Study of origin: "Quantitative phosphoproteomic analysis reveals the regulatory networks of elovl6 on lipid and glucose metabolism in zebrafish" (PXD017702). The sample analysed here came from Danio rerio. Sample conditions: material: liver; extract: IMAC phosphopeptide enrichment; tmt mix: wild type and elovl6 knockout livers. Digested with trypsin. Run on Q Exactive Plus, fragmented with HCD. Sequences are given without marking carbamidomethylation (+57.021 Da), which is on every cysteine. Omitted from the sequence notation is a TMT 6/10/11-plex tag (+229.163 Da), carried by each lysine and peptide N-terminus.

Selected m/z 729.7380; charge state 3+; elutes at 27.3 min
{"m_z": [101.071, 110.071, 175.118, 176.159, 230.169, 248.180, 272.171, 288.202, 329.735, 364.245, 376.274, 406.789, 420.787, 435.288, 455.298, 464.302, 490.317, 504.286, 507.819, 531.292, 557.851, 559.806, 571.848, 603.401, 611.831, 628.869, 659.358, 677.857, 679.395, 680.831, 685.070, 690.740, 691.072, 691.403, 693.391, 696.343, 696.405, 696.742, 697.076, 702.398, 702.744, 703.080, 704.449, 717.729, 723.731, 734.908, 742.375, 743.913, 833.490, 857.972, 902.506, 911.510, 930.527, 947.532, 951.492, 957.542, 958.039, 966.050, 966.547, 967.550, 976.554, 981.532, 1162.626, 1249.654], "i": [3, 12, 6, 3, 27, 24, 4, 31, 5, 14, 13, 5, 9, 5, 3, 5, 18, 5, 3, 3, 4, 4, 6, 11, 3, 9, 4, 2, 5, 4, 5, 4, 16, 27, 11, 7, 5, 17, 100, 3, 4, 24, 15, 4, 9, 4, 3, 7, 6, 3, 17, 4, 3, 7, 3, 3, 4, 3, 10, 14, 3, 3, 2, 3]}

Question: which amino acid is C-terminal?
Residue: lysine (K).

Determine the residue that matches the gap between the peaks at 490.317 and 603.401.
Gap of 113.084 observed, consistent with residue mass 113.084 for leucine or isoleucine (L/I).

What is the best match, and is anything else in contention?
AKS(+79.97)LSSQNETLNK
Match probability: 99%

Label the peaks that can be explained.
ion	m/z
y1	376.27
y2	490.32
y3	603.40
y4	704.45
y5	833.49
y6	947.53
y8	1162.63
y9	1249.65
b2++	329.74
b8++	677.86
b9++	742.38
b3-H3PO4++	364.25
b4-H3PO4++	420.79
b5-H3PO4++	464.30
b5-H2O++	504.29
b6-H3PO4++	507.82
b7-H3PO4++	571.85
b7-H2O++	611.83
b8-H3PO4++	628.87
b9-H3PO4++	693.39
b10-H3PO4++	743.91
prec-H3PO4+++	697.08
prec-H2O+++	723.73
imm. Q	101.07
tag ion	230.17

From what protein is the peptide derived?
182 kDa tankyrase-1-binding protein (tnks1bp1, G1EIL6), residues 132 to 144.